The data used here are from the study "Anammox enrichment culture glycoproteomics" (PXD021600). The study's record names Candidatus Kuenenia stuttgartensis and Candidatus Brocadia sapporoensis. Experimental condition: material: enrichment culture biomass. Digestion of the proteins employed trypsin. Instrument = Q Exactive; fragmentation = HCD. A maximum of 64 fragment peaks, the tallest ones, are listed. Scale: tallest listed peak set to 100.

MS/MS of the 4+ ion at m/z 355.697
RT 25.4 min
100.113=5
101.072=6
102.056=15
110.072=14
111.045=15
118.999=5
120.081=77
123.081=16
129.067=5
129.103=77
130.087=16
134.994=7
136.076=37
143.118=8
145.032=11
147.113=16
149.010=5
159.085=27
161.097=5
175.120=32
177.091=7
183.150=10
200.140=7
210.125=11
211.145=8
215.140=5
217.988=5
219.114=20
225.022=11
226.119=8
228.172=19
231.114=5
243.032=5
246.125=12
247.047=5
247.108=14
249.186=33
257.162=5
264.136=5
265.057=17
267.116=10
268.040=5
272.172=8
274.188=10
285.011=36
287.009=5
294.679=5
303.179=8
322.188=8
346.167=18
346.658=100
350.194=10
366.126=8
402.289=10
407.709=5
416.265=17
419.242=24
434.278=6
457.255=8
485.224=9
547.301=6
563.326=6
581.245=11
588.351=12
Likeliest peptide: AKIEFNEGEKVR
Match confidence: 90%
PTMs: none
Monoisotopic mass: 1418.7518 Da
Explained intensity: 20%
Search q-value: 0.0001
Protein match: Transcription termination/antitermination protein NusG (nusG, Q1Q133)
Taxon: Kuenenia stuttgartiensis
Neutral mass: 1418.759 Da
Stretches of unproven order: A1-K2, I3-E7, G8-E9
What each peak is: y1 at 175.120, y2 at 274.188, y3 at 402.289, y5 at 588.351, y5++ at 294.679, b2 at 200.140, y2-NH3 at 257.162, y6-H2O++ at 350.194, b7-H2O++ at 407.709, imm. E at 102.056, imm. F at 120.081